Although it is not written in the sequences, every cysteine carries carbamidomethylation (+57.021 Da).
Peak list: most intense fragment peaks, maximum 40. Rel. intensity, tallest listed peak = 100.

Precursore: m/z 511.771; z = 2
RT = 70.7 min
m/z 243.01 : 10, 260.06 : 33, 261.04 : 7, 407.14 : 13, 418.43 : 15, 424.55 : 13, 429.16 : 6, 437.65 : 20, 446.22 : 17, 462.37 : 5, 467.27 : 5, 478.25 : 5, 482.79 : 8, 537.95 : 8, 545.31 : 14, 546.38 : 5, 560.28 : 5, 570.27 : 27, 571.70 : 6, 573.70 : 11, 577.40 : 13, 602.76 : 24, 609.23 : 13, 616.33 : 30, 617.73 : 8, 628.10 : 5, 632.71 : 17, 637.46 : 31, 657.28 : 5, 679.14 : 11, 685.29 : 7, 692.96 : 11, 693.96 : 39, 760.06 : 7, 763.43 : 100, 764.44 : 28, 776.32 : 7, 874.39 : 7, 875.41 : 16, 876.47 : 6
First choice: MQFAVKAVE
Confidence: 0.99
Other possibilities: nothing close
Modified residues: none
Formula: C46H75N11O13S
Intensity explained: 49%
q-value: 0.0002
Source protein: Protein PBDC1 homolog (SPBC3E7.07c, O59727)
Protein's organism: Schizosaccharomyces pombe
Observed mass: 1021.527 Da
Residues whose order the peaks leave open: M1-Q2, K6-A7
Explained peaks:
243.01: b2-NH3
260.06: b2
407.14: b3
429.16: y4-NH3
446.22: y4
478.25: b4
545.31: y5
546.38: y5 13C
560.28: b5-NH3
616.33: y6
763.43: y7
764.44: y7 13C
776.32: b7
874.39: y8-NH3
875.41: b8
876.47: b8 13C

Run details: Taxon: Schizosaccharomyces pombe OY26. Protein cleavage by Glu-C. Run on LTQ Orbitrap Elite, fragmented with CID. Low-resolution MS/MS; allow 0.5 m/z on fragment masses.